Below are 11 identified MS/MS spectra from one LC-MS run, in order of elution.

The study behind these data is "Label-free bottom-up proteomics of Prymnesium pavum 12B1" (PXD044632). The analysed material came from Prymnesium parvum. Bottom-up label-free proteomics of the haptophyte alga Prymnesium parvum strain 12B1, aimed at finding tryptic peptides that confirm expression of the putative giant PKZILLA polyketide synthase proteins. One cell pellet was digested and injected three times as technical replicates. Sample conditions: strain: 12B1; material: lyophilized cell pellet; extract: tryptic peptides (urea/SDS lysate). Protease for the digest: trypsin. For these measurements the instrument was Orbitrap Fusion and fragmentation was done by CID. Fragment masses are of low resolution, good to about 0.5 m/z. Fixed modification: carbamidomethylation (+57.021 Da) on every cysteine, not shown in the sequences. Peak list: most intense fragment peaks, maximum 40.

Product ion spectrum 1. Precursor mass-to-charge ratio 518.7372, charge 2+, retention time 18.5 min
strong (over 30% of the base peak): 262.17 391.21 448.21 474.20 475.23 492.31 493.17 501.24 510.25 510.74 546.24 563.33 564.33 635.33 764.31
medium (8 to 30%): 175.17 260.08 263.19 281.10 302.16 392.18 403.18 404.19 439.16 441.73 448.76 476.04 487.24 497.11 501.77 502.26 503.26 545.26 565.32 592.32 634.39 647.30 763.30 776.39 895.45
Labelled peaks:
| m/z | ion |
|---|---|
| 175.17 | y1 |
| 262.17 | y2 |
| 391.21 | y3 |
| 403.18 | b4 |
| 474.20 | b5 |
| 492.31 | y4 |
| 545.26 | b6 |
| 563.33 | y5 |
| 634.39 | y6 |
| 763.30 | y7 |
Peptide call: AAMEAATESR, very strong, 99%
Modified residues: none | Monoisotopic mass: 1035.4655 Da | Bonds covered: 7 of 9 | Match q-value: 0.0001 | Protein: Inositol phosphatase domain-containing protein (AB1Y20_013382, A0AB34IIJ2) | Residues: 375-384 | Protein's organism: Prymnesium parvum | Residues whose order the peaks leave open: A1-M3

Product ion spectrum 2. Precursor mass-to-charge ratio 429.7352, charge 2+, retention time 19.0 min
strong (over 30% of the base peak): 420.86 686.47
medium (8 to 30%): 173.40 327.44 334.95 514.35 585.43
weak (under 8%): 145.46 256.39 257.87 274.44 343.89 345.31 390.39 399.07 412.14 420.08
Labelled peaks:
| m/z | ion |
|---|---|
| 257.87 | y4^2 |
| 334.95 | y6-H2O^2 |
| 343.89 | y6^2 |
| 345.31 | b4 |
| 420.86 | prec-H2O^2 |
| 514.35 | y4 |
| 585.43 | y5 |
| 686.47 | y6 |
Peptide call: TATAPIER, strong, 90%
Modified residues: none | Monoisotopic mass: 857.4607 Da | Bonds covered: 3 of 7 | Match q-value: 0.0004 | Residues whose order the peaks leave open: T1-A2, P5-R8

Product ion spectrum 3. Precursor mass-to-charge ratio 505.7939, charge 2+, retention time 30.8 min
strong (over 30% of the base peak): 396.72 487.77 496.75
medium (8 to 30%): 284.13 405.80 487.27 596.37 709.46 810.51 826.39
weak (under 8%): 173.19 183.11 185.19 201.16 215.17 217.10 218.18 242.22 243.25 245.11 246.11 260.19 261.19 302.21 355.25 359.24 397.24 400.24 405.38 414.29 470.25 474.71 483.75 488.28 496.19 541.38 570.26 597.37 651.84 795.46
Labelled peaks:
| m/z | ion |
|---|---|
| 173.19 | a2 |
| 183.11 | b2-H2O |
| 201.16 | b2 |
| 284.13 | b3-H2O |
| 302.21 | b3 |
| 355.25 | y7^2 |
| 396.72 | y8-H2O^2 |
| 405.80 | y8^2 |
| 470.25 | b5 |
| 496.75 | prec-H2O^2 |
| 541.38 | y5 |
| 709.46 | y7 |
| 810.51 | y8 |
Peptide call: VTTPAPTPVK, strong, 90%
Modified residues: none | Monoisotopic mass: 1009.5808 Da | Bonds covered: 3 of 9 | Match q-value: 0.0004 | Protein: Nucleoplasmin-like domain-containing protein (AB1Y20_005902, A0AB34J2Y4) | Residues: 315-324 | Protein's organism: Prymnesium parvum | Residues whose order the peaks leave open: V1-T2, P4-A5, P6-K10

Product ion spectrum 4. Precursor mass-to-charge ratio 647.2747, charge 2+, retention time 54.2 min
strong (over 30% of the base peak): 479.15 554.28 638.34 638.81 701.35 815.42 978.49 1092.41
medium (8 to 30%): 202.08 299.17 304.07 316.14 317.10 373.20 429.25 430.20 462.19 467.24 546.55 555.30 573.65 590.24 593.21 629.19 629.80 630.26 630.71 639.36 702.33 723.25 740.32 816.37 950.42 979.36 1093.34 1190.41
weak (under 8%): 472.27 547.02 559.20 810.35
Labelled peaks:
| m/z | ion |
|---|---|
| 202.08 | b2 |
| 299.17 | b3-NH3 |
| 304.07 | y2 |
| 316.14 | b3 |
| 462.19 | b4-NH3 |
| 467.24 | y3 |
| 479.15 | b4 |
| 547.02 | y8^2 |
| 554.28 | y4 |
| 555.30 | y4 M+1 |
| 590.24 | y9^2 |
| 593.21 | b5 |
| 638.34 | prec-H2O^2 |
| 701.35 | y5 |
| 702.33 | y5 M+1 |
| 723.25 | b6-NH3 |
| 740.32 | b6 |
| 810.35 | b7-NH3 |
| 815.42 | y6 |
| 816.37 | y6 M+1 |
| 978.49 | y7 |
| 979.36 | y7 M+1 |
| 1092.41 | y8 |
| 1093.34 | y8 M+1 |
Peptide call: NSNYNFSYER, very strong, 99%
Modified residues: none | Monoisotopic mass: 1292.5422 Da | Bonds covered: 8 of 9 | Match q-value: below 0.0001 | Protein: arginine--tRNA ligase (AB1Y20_016477, A0AB34IFZ3) | Residues: 524-533 | Protein's organism: Prymnesium parvum | Residues whose order the peaks leave open: E9-R10

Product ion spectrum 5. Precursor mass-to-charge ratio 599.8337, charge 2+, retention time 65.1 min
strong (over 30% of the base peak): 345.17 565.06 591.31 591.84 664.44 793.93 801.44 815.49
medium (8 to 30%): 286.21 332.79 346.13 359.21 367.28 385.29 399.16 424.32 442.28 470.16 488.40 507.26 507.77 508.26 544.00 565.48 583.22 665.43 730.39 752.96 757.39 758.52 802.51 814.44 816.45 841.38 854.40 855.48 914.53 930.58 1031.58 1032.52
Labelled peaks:
| m/z | ion |
|---|---|
| 286.21 | b3 |
| 345.17 | y3 |
| 367.28 | b4-H2O |
| 385.29 | b4 |
| 424.32 | b5-H2O |
| 442.28 | b5 |
| 507.77 | y10^2 |
| 591.31 | prec-H2O^2 |
| 757.39 | y7 |
| 814.44 | y8 |
| 854.40 | b9 |
Peptide call: ALTVGPSDIPTK, strong, 90%
Modified residues: none | Monoisotopic mass: 1197.6605 Da | Bonds covered: 5 of 11 | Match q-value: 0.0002 | Protein: Fatty acid desaturase domain-containing protein (AB1Y20_015821, A0AB34K415) | Residues: 55-66 | Protein's organism: Prymnesium parvum | Residues whose order the peaks leave open: A1-L2, P6-I9, P10-K12

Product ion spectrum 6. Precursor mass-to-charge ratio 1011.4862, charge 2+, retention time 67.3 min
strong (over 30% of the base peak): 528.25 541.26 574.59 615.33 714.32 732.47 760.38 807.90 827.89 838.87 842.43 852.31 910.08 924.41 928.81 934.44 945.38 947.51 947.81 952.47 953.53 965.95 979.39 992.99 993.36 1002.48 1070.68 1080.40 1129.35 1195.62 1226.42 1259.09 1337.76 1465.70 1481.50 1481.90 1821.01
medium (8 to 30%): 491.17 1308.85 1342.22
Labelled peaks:
| m/z | ion |
|---|---|
| 528.25 | b5 |
| 541.26 | y5 |
| 714.32 | b7 |
| 924.41 | b9-H2O |
| 952.47 | y9 |
| 953.53 | y9 M+1 |
| 1002.48 | prec-H2O^2 |
| 1070.68 | b10 |
| 1080.40 | y10 |
| 1195.62 | y11 |
| 1308.85 | y12 |
| 1481.50 | b14 |
Peptide call: AEVEVGELDQPEGQPATPR, strong, 90%
Modified residues: none | Monoisotopic mass: 2020.9702 Da | Bonds covered: 6 of 18 | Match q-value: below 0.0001 | Protein: EF-hand domain-containing protein (AB1Y20_012509, A0AB34II28) | Residues: 1866-1884 | Protein's organism: Prymnesium parvum | Residues whose order the peaks leave open: A1-V5, G6-E7, P11-Q14, P15-R19

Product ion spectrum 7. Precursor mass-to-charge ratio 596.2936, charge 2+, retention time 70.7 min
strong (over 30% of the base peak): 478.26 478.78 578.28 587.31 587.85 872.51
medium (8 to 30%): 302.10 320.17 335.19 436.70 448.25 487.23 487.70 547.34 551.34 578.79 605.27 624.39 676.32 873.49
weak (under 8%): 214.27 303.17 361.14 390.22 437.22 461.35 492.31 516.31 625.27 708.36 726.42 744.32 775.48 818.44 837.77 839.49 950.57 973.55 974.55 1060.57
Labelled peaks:
| m/z | ion |
|---|---|
| 302.10 | b3-H2O |
| 320.17 | b3 |
| 335.19 | y2 |
| 436.70 | y7^2 |
| 448.25 | y3 |
| 478.26 | y8-H2O^2 |
| 487.23 | y8^2 |
| 516.31 | b5 |
| 547.34 | y4 |
| 587.31 | prec-H2O^2 |
| 676.32 | y5 |
| 726.42 | b7-H2O |
| 744.32 | b7 |
| 775.48 | y6 |
| 839.49 | b8-H2O |
| 872.51 | y7 |
| 873.49 | y7 M+1 |
| 973.55 | y8 |
| 974.55 | y8 M+1 |
| 1060.57 | y9 |
Peptide call: MSTPVEVLCR, very strong, 99%
Modified residues: only the fixed ones | Monoisotopic mass: 1190.5788 Da | Bonds covered: 8 of 9 | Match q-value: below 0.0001 | Protein: non-specific serine/threonine protein kinase (AB1Y20_011094, A0AB34ILM8) | Residues: 236-245 | Protein's organism: Prymnesium parvum | Residues whose order the peaks leave open: C9-R10

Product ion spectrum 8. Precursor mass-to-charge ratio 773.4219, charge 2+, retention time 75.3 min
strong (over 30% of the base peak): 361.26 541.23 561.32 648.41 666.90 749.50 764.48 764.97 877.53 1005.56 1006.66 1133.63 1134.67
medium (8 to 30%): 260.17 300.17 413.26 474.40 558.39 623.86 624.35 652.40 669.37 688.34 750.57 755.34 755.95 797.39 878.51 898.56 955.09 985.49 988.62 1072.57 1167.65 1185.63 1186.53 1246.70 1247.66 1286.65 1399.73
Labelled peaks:
| m/z | ion |
|---|---|
| 260.17 | y2 |
| 300.17 | b3 |
| 361.26 | y3 |
| 413.26 | b4 |
| 474.40 | y4 |
| 541.23 | b5 |
| 558.39 | y10-H2O^2 |
| 561.32 | y5 |
| 623.86 | y11^2 |
| 648.41 | y6 |
| 652.40 | b6-NH3 |
| 669.37 | b6 |
| 688.34 | y12^2 |
| 749.50 | y7 |
| 750.57 | y7 M+1 |
| 764.48 | prec-H2O^2 |
| 797.39 | b7 |
| 877.53 | y8 |
| 878.51 | y8 M+1 |
| 898.56 | b8 |
| 985.49 | b9 |
| 988.62 | y9-NH3 |
| 1005.56 | y9 |
| 1006.66 | y9 M+1 |
| 1072.57 | b10 |
| 1133.63 | y10 |
| 1134.67 | y10 M+1 |
| 1167.65 | b11-H2O |
| 1185.63 | b11 |
| 1186.53 | b11 M+1 |
| 1246.70 | y11 |
| 1247.66 | y11 M+1 |
| 1286.65 | b12 |
| 1399.73 | b13 |
Peptide call: GLELQQQTSSLTIK, very strong, 99%
Modified residues: none | Monoisotopic mass: 1544.8410 Da | Bonds covered: 12 of 13 | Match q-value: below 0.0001 | Protein: Centrosomal protein of 162 kDa (AB1Y20_020749, A0AB34JYA7) | Residues: 143-156 | Protein's organism: Prymnesium parvum | Residues whose order the peaks leave open: G1-L2

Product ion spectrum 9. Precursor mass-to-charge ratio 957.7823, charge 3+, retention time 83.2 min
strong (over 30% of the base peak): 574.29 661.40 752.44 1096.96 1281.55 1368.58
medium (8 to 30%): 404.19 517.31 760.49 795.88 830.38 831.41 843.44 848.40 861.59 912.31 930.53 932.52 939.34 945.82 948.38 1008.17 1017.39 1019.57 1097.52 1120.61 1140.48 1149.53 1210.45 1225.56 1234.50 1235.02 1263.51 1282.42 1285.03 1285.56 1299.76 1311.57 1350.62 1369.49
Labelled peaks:
| m/z | ion |
|---|---|
| 404.19 | y4 |
| 517.31 | y5 |
| 574.29 | y6 |
| 661.40 | y7 |
| 752.44 | y17^2 |
| 760.49 | y8 |
| 795.88 | y18^2 |
| 830.38 | b8-H2O |
| 831.41 | y19^2 |
| 843.44 | y9-H2O |
| 848.40 | b8 |
| 861.59 | y9 |
| 932.52 | y10 |
| 1019.57 | y11 |
| 1096.96 | b23-H2O^2 |
| 1120.61 | y12 |
| 1140.48 | b24-H2O^2 |
| 1149.53 | b24^2 |
| 1210.45 | b11 |
| 1225.56 | b26-H2O^2 |
| 1234.50 | b26^2 |
| 1263.51 | b12-H2O |
| 1281.55 | b12 |
| 1282.42 | b12 M+1 |
| 1285.56 | b27^2 |
| 1311.57 | b28-H2O^2 |
| 1350.62 | b13-H2O |
| 1368.58 | b13 |
| 1369.49 | b13 M+1 |
Peptide call: VCDTATSLCTTASPGASATSATVSGLTAGR, strong, 90%
Modified residues: only the fixed ones | Monoisotopic mass: 2870.3386 Da | Bonds covered: 14 of 29 | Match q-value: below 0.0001 | Protein: Fibronectin type-III domain-containing protein (AB1Y20_008477, A0AB34ITZ6) | Protein's organism: Prymnesium parvum | Residues whose order the peaks leave open: V1-L8, C9-T11, P14-A18, A28-R30

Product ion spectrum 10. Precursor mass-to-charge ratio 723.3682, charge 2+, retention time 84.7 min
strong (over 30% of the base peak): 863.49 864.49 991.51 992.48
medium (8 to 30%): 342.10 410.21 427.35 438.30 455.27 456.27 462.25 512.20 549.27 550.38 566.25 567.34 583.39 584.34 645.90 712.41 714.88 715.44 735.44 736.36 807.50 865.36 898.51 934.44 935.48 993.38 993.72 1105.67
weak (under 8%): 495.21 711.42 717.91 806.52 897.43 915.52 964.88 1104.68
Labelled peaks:
| m/z | ion |
|---|---|
| 342.10 | b4 |
| 427.35 | a5 |
| 438.30 | b5-NH3 |
| 455.27 | b5 |
| 462.25 | y4 |
| 495.21 | b6-NH3 |
| 512.20 | b6 |
| 549.27 | y5 |
| 566.25 | b7-NH3 |
| 583.39 | b7 |
| 711.42 | b9 |
| 735.44 | y6 |
| 806.52 | y7 |
| 863.49 | y8 |
| 897.43 | b10 |
| 934.44 | y9 |
| 991.51 | y10 |
| 1104.68 | y11 |
Peptide call: GVNALGAGAWSDSLK, very strong, 99%
Modified residues: none | Monoisotopic mass: 1444.7310 Da | Bonds covered: 8 of 14 | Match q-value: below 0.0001 | Protein: Fibronectin type-III domain-containing protein (AB1Y20_008477, A0AB34ITZ6) | Protein's organism: Prymnesium parvum | Residues whose order the peaks leave open: G1-A4, D12-K15

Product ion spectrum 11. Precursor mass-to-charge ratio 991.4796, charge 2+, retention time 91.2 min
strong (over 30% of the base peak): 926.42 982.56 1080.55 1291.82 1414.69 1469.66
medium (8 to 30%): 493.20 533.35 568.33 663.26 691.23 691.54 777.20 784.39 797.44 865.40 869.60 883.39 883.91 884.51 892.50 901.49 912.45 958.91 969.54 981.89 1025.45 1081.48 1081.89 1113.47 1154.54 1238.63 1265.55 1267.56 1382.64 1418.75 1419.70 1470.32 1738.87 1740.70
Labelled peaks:
| m/z | ion |
|---|---|
| 533.35 | y5 |
| 797.44 | y7 |
| 926.42 | y8 |
| 982.56 | prec-H2O^2 |
| 1025.45 | y9 |
| 1154.54 | y10 |
| 1267.56 | y11 |
| 1382.64 | y12 |
| 1469.66 | y13 |
| 1740.70 | y16 |
Peptide call: LQTAVSDLEVEYTEEAGK, very strong, 99%
Modified residues: none | Monoisotopic mass: 1980.9528 Da | Bonds covered: 9 of 17 | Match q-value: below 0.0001 | Protein: valine--tRNA ligase (AB1Y20_012672, A0AB34IJ22) | Residues: 271-288 | Protein's organism: Prymnesium parvum | Residues whose order the peaks leave open: L1-Q2, T3-V5, Y12-T13, E14-K18